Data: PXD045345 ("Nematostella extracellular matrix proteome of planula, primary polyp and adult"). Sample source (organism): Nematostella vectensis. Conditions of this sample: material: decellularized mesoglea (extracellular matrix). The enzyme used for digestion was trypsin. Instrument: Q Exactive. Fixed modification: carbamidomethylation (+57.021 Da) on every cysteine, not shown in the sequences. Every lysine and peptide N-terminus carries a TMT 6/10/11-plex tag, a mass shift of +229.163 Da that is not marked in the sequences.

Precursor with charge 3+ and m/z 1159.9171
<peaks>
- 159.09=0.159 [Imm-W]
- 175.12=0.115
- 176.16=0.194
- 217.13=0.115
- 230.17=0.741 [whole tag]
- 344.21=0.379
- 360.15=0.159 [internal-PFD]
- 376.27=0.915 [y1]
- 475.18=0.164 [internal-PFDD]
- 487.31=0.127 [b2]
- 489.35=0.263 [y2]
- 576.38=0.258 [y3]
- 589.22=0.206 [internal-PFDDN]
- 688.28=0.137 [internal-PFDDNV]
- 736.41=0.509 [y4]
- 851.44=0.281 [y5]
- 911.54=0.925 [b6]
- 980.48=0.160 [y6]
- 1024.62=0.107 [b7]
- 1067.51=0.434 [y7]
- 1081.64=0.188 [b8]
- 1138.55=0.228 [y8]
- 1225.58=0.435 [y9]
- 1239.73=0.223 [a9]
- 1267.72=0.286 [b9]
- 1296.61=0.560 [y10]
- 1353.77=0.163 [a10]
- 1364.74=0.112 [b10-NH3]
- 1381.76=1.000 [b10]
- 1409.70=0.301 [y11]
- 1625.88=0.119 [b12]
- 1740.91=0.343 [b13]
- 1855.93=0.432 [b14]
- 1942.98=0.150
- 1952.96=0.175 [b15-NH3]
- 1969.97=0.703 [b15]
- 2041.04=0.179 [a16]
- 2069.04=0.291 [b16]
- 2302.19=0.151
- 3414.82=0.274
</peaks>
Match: TRPVLDLGWNPFDDNVIASASEDCSIK
P(correct): 99%
Mods: only the fixed ones
Molecular formula: C147[13C]8H243N37[15N]2O49S
Monoisotopic mass: 3476.7652 Da
Precursor error: -10.3 ppm
Explained intensity: 89%
Backbone bonds with an ion: 21 of 26
Taxon: Nematostella vectensis
Observed mass: 3476.729 Da
Order not fixed by the main ion series: T1-R2, P3-D6, P11-F12